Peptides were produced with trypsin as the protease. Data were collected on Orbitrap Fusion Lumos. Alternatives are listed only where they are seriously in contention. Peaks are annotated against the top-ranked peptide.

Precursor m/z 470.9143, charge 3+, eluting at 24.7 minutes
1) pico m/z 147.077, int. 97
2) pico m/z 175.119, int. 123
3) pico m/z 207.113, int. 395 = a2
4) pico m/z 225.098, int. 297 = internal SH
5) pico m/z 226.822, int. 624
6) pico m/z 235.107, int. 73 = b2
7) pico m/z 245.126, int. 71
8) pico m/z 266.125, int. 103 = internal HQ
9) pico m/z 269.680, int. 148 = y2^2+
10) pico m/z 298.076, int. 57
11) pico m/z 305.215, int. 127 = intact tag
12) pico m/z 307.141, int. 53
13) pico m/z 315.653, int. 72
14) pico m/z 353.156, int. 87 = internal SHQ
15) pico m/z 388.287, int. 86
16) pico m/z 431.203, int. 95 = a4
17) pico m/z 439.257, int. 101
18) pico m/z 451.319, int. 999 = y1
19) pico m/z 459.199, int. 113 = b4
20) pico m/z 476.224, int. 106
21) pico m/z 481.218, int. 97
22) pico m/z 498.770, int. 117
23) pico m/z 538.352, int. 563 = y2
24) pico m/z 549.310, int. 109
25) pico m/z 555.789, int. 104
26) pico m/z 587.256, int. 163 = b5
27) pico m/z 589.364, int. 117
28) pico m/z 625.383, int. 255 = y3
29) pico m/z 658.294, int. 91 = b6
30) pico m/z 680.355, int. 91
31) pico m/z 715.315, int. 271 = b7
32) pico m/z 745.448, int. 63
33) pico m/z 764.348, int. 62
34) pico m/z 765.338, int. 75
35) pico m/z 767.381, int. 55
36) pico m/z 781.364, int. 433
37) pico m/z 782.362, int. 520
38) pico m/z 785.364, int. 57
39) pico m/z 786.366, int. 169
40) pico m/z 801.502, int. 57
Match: SFSHQAGASSK[TMTpro]
Match probability: 0.99
Modified residues: a TMTpro tag on K11
Calculated monoisotopic mass: 1409.7224 Da
Error: -0.9 ppm
Backbone bonds with an ion: 8 of 10
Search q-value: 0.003
Measured neutral mass: 1409.721 Da